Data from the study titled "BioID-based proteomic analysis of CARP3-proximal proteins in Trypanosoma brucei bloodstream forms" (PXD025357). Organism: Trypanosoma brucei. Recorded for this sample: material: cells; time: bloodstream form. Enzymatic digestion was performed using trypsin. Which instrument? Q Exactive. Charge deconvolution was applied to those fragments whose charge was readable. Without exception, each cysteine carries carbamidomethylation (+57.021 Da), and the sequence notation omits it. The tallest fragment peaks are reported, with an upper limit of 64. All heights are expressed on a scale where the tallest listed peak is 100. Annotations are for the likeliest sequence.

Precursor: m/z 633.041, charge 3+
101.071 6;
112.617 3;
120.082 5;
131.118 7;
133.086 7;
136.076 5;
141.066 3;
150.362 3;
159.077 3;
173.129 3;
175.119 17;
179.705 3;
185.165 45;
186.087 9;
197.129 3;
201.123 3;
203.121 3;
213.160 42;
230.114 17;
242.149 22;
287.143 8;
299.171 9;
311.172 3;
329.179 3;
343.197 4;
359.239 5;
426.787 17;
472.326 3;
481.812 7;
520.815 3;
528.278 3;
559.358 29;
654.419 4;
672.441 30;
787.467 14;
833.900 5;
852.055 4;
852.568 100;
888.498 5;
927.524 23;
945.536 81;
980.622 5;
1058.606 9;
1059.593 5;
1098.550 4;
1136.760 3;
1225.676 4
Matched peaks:
y9	945.536
a2	185.165
b2	213.160
y6	672.441
y5	559.358
y9-18	927.524
QI internal	242.149
y1	175.119
TGA internal	230.114
y7	787.467
LGQ internal	299.171
GQ internal	186.087
y10	1058.606
imm Q	101.071
y3	359.239
b7	654.419
b13	1225.676
TGAL internal	343.197
y10-18(2+)	520.815
y4	472.326
VT-28 internal	173.129
TG internal	159.077
VT internal	201.123
TG-18 internal	141.066
Peptide candidates:
#1 VLVTGALGQIGTDLSLALR (99%)
Calculated monoisotopic mass: 1896.1044 Da
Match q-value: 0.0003
Protein's organism: Trypanosoma brucei
Residues the ladder does not order: V1-L2, V3-L7, G8-Q9, G11-T12, A17-L18